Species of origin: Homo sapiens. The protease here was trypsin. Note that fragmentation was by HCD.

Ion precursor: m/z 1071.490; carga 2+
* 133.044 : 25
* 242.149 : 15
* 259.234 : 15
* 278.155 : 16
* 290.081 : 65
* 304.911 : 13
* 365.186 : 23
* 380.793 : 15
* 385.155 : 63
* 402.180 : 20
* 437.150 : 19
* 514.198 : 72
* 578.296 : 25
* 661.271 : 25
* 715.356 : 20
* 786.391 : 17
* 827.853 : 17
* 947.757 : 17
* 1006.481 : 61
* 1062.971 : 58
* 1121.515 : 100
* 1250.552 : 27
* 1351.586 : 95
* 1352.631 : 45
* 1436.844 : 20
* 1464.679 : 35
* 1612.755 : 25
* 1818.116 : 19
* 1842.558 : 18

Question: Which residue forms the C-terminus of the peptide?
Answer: K (lysine).

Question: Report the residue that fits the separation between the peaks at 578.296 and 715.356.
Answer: Taking the difference yields 137.060, in agreement with histidine (H), residue mass 137.059.

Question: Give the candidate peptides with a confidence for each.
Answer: QLC(cam)EFLTEN(deam)GYAHNVSMK (almost certain, 99%)

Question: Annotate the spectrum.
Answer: y_10 = 1121.52; y_12 = 1351.59; b_4-NH3 = 514.20; internal C(cam)E = 290.08; b_3-NH3 = 385.16; y_9 = 1006.48; p-NH3 2+ = 1062.97; y_13 = 1464.68; y_11 = 1250.55; y_5 = 578.30; immonium C(cam) = 133.04; b_5-NH3 = 661.27; y_3 = 365.19; y_6 = 715.36; b_3 = 402.18; internal C(cam)EF = 437.15; y_7 = 786.39; y_2 = 278.16; b_2 = 242.15

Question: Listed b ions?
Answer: b2 and b3.